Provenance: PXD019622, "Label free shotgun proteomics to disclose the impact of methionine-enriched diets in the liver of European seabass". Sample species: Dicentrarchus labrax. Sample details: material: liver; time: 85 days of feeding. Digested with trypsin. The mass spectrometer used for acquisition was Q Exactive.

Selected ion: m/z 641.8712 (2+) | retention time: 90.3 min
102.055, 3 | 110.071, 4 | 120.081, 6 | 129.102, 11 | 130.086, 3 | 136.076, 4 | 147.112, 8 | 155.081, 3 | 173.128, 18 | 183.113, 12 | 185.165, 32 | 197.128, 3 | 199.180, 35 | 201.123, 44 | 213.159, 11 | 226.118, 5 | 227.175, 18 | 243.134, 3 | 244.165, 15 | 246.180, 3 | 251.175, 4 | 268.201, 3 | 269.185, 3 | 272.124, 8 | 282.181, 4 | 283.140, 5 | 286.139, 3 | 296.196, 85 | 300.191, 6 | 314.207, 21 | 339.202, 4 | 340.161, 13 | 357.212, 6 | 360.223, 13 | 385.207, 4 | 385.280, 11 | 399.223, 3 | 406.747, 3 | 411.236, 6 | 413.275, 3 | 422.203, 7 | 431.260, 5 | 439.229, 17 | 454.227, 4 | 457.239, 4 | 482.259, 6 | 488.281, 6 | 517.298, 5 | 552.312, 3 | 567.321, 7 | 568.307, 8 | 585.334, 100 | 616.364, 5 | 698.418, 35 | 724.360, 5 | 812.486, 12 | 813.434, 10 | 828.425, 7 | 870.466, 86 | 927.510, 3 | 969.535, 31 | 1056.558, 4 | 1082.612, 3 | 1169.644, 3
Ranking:
- LSLVGDLPGANVK | secure
Elemental formula: C57H99N15O18 | Mass error: -1.1 ppm | Cleavages seen: 9 of 12 | Source protein: Probable serine carboxypeptidase CPVL (cpvl, A0A8C4H7A3) | Protein positions: 65-77 | Taxon: Dicentrarchus labrax
Peaks accounted for:
147.112 → y1
246.180 → y2
360.223 → y3
431.260 → y4
488.281 → y5
870.466 → y9
969.535 → y10
1082.612 → y11
1169.644 → y12
201.123 → b2
314.207 → b3
413.275 → b4
129.102 → y1-H2O
130.086 → y1-NH3
568.307 → y6-NH3
183.113 → b2-H2O
296.196 → b3-H2O
173.128 → a2
385.280 → a4
155.081 → internal PG
185.165 → internal LV-CO
213.159 → internal LV
226.118 → internal PGA
272.124 → internal VGD
282.181 → internal SLV-H2O
286.139 → internal GDL
300.191 → internal SLV
339.202 → internal LPGA
340.161 → internal PGAN
357.212 → internal SLVG
385.207 → internal LVGD
439.229 → internal PGANV